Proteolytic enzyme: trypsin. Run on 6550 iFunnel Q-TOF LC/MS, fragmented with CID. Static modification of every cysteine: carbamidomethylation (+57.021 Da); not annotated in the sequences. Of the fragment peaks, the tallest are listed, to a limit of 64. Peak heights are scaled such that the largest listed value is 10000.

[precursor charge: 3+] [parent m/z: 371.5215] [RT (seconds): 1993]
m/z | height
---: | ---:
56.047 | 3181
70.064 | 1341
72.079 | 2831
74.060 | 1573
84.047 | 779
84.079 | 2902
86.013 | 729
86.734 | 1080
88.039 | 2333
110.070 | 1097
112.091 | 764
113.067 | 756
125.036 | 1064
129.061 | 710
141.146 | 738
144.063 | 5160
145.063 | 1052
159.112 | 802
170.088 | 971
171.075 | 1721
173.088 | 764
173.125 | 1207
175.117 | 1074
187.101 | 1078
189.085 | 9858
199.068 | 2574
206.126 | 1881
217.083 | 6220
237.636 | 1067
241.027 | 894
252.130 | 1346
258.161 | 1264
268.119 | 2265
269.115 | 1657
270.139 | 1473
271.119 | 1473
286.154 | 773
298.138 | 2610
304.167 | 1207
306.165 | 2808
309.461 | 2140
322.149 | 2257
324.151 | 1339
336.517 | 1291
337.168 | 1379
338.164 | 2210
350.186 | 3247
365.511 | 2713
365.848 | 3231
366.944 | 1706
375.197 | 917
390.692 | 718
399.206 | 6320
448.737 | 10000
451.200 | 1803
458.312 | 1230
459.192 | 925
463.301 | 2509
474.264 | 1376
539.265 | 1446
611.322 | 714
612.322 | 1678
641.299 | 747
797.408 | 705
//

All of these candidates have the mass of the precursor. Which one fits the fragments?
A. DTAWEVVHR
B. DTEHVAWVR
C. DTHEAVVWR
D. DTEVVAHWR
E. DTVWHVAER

(E)
Matches (b and y ions) = 4 for A, 3 for B, 3 for C, 3 for D and 10 for E.

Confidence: 0.99
Fragment annotation:
72.079  immonium V
74.060  immonium T
88.039  a1
110.070  immonium H
175.117  y1
189.085  a2
199.068  b2-H2O
217.083  b2
237.636  y4++
286.154  y2-H2O
298.138  b3-H2O
306.165  y5++
365.511  p-H2O+++
365.848  p-NH3+++
375.197  y3
390.692  y6-NH3++
399.206  y6++
448.737  y7++
474.264  y4
611.322  y5
797.408  y6